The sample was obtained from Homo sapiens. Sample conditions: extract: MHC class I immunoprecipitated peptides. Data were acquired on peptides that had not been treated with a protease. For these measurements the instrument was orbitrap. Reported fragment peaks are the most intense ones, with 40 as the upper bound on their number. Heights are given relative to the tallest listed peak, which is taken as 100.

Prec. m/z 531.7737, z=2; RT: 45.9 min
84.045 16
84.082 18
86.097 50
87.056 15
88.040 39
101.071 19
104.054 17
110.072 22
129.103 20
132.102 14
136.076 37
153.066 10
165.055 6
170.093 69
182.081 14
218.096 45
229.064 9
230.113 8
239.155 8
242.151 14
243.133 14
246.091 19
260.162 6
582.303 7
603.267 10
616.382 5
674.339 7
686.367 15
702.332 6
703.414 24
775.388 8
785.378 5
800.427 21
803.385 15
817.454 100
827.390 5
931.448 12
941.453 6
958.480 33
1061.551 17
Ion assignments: 132.102 y1 +L, 260.162 y2 +Q, 616.382 y5 +RVT, 703.414 y6 +S, 817.454 y7 +N, 246.091 b2 +NM, 603.267 b5 +NSR, 702.332 b6 +V, 803.385 b7 +T, 931.448 b8 +Q, 242.151 y2-H2O, 243.133 y2-NH3, 800.427 y7-NH3, 229.064 b2-NH3, 785.378 b7-H2O, 87.056 a1, 218.096 a2, 674.339 a6, 775.388 a7, 230.113 int TQ, 84.045 Imm-Q-NH3, 86.097 Imm-L/I, 101.071 Imm-Q, 104.054 Imm-M
What it could be: {"NMNSRVTQL": "99%"}
Molecular formula: C42H75N15O15S | Error: +3.8 ppm | Share of listed intensity explained: 58% | Backbone bonds with an ion: 7 of 8 | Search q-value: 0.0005 | Order not fixed by the main ion series: N1-M2